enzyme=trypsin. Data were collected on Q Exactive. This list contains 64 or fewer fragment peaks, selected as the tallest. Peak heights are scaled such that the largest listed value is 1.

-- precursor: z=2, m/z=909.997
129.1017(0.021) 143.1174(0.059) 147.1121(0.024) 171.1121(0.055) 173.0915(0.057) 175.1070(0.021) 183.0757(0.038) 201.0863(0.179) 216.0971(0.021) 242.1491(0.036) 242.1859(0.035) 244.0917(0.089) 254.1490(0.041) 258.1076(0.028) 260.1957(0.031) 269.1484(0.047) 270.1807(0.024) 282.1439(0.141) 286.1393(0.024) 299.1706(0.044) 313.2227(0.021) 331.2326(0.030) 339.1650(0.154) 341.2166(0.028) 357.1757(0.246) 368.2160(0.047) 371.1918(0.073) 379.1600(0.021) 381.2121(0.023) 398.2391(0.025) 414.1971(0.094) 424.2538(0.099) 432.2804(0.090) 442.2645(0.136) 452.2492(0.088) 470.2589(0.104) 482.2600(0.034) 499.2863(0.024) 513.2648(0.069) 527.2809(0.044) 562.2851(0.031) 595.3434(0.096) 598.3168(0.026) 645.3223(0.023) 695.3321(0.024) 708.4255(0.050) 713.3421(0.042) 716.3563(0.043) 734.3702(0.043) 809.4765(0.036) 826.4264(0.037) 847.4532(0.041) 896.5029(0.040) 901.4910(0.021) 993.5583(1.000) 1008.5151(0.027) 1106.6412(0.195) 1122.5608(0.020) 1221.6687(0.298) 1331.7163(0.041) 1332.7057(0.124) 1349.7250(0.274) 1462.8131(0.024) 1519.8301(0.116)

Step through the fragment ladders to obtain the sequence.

A neutral mass of 1817.979 Da follows from the precursor at m/z 909.997 with charge 2+.

y ions: C-terminus first, starting mass water plus a proton (19.018):
y1 147.1121: +128.0943 = K
y2 260.1957: +113.0836 = L/I
y3 331.2326: +71.0369 = A
y4 432.2804: +101.0478 = T
y5 595.3434: +163.0630 = Y
y6 708.4255: +113.0821 = L/I
y7 809.4765: +101.0510 = T
y8 896.5029: +87.0264 = S
y9 993.5583: +97.0554 = P
y10 1106.6412: +113.0829 = L/I
y11 1221.6687: +115.0275 = D
y12 1349.7250: +128.0563 = Q
y13 1462.8131: +113.0881 = L/I
y14 1519.8301: +57.0170 = G
The gap from the last y ion to the whole peptide (MH+) is 299.16, which corresponds to maybe L/I + W; order not shown

Series: b; read from: N-terminus; start: a proton (1.007):
b2 201.0863: +200.0790 = maybe A + E, or C + P; order not shown
b 357.1757: +156.0894 = maybe R, or G + V; order not shown
b 470.2589: +113.0832 = L/I
b 598.3168: +128.0579 = Q
b 713.3421: +115.0253 = D
b 826.4264: +113.0843 = L/I

The complement of y 1519.8301 lies 99.08 from b 201.0863: V

The steps fix <gap 200.0790>VGLQDLPSTLYTALK, where a mass stands for residues that they leave open. Read L as L or I.

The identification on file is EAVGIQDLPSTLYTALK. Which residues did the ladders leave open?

EA accounts for the 200.0790 gap (calc. 200.080).
Whole peptide: calculated 1817.977 Da, measured 1817.979.

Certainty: confident
Fragment assignments:
m/z 993.56: y9
m/z 1221.67: y11
m/z 1349.73: y12
m/z 357.18: b4
m/z 1106.64: y10
m/z 201.09: b2
m/z 339.17: b4-H2O
m/z 282.14: b3-H2O
m/z 442.26: a5
m/z 1332.71: y12-NH3
m/z 1519.83: y14
m/z 470.26: b5
m/z 595.34: y5
m/z 414.20: int(GIQD)
m/z 432.28: y4
m/z 244.09: int(QD)
m/z 452.25: b5-H2O
m/z 143.12: int(AV-CO)
m/z 173.09: a2
m/z 171.11: int(AV)
m/z 708.43: y6
m/z 299.17: int(GIQ)
m/z 713.34: b7
m/z 1331.72: y12-H2O
m/z 896.50: y8
m/z 183.08: b2-H2O
m/z 826.43: b8
m/z 242.15: int(IQ)
m/z 809.48: y7
m/z 242.19: y2-H2O
m/z 260.20: y2
m/z 562.29: int(PSTLY)
m/z 331.23: y3
m/z 341.22: int(AVGI)
m/z 598.32: b6
m/z 398.24: int(VGIQ)
m/z 695.33: b7-H2O
m/z 1462.81: y13
m/z 286.14: int(PST)
m/z 270.18: int(VGI)
m/z 147.11: y1
m/z 216.10: int(QD-CO)
m/z 129.10: y1-H2O
m/z 313.22: y3-H2O